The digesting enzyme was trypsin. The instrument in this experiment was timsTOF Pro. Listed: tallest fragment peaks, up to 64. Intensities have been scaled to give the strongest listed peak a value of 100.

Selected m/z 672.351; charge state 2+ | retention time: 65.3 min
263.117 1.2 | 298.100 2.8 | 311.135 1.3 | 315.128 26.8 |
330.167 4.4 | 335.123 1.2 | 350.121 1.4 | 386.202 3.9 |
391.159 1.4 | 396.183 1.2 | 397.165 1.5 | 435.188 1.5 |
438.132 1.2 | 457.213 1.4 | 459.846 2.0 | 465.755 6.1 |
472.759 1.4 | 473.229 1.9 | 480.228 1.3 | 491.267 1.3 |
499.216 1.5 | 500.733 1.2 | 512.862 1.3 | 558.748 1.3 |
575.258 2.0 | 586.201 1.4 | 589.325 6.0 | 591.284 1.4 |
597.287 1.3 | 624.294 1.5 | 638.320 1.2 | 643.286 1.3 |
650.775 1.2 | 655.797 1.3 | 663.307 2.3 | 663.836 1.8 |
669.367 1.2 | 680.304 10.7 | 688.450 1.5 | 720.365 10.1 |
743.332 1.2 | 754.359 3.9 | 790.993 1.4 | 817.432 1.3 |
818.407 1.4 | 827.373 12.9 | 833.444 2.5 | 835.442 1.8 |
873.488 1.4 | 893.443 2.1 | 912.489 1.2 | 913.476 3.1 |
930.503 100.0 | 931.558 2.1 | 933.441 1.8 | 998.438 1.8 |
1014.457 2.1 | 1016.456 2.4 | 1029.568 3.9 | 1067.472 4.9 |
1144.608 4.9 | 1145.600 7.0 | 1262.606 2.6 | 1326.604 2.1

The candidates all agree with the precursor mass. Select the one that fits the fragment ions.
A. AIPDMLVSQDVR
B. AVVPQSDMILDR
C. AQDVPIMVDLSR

Pick C, AQDVPIMVDLSR.

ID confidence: 0.99
Ion assignments: {"930.503": "y8", "315.128": "b3", "720.365": "y6", "465.755": "y8^2", "589.325": "y5", "1144.608": "y10", "1029.568": "y9", "913.476": "y8-NH3", "298.100": "b3-NH3", "833.444": "y7", "473.229": "y4-NH3", "663.836": "prec-NH3^2", "397.165": "b4-NH3", "396.183": "b4-H2O", "912.489": "y8-H2O"}